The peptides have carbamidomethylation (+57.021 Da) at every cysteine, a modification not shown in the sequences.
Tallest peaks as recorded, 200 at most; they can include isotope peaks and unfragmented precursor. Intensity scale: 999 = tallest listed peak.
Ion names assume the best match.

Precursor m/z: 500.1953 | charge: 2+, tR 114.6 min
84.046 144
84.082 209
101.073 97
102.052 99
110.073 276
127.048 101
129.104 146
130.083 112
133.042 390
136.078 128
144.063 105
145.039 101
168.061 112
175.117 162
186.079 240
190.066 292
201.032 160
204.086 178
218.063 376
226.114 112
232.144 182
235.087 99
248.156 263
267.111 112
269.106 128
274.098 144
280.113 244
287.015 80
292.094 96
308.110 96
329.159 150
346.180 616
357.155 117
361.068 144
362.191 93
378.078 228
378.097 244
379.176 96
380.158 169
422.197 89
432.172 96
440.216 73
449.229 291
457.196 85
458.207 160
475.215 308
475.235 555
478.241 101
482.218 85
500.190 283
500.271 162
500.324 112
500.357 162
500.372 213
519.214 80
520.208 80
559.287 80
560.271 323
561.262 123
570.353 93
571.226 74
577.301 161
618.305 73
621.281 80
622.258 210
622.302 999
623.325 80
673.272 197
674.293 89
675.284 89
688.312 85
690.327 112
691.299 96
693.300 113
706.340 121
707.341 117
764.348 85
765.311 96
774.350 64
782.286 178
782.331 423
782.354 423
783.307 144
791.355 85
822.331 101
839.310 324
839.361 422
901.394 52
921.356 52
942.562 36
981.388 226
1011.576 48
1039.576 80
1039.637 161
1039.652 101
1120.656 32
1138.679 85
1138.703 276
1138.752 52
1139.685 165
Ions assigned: 175.117 y(1); 232.144 y(2); 346.180 y(3); 475.235 y(4); 622.302 y(5); 782.331 y(6); 839.361 y(7); 218.063 b(2); 378.097 b(3); 329.159 y(3)-NH3; 458.207 y(4)-NH3; 765.311 y(6)-NH3; 822.331 y(7)-NH3; 133.042 a(1); 190.066 a(2); 84.046 imm E-H2O
Sequence: CGCFENGR
Certainty: 99%
Molecular formula: C38H58N14O14S2
Error: +6.2 ppm
Share of listed intensity explained: 32%
Bond coverage: 7 of 7
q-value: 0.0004
Neutral mass: 998.376 Da
Residues whose order the peaks leave open: none
Likely interfering peptide: YMHSATVEQSNTK [z=3] - 432.172 b(3); 519.214 b(4); 577.301 y(5); 691.299 b(6); 706.340 y(6)

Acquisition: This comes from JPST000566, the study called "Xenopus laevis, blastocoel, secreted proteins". The origin of the sample is Xenopus laevis. Protease: trypsin.